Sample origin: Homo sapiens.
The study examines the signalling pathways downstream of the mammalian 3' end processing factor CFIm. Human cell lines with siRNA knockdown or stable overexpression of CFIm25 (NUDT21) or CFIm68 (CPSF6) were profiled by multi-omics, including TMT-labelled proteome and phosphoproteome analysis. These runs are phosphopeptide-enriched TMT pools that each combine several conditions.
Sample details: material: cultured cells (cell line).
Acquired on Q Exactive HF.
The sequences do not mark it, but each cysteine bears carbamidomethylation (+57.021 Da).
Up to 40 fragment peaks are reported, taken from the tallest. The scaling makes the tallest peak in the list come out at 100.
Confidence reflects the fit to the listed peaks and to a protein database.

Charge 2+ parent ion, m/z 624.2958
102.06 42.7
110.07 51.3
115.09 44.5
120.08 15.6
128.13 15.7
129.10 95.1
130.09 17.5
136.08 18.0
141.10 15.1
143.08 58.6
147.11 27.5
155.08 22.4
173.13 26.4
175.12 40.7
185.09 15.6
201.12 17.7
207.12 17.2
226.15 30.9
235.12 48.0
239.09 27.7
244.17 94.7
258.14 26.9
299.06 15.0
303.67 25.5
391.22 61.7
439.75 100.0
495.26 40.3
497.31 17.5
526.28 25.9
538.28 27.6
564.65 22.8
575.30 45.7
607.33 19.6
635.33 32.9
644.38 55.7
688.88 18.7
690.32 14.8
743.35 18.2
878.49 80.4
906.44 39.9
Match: AAEPHFGT(ph)LPK 99%
Calculated monoisotopic mass: 1246.5747 Da
Explained intensity: 68%
Bonds covered: 4 of 10
Order taken from the database: E3-G7, T8-L9
Labelled peaks: 102.06 imm. E, 110.07 imm. H, 115.09 a2, 120.08 imm. F, 129.10 y1-18, 130.09 y1-17, 143.08 b2, 147.11 y1, 207.12 int PH-28, 226.15 y2-18, 235.12 int PH, 244.17 y2, 391.22 y7-98^2+, 439.75 y8-98^2+, 497.31 y5-98, 538.28 y4, 575.30 p-98^2+, 644.38 y6-98, 878.49 y8-98, 906.44 b9-98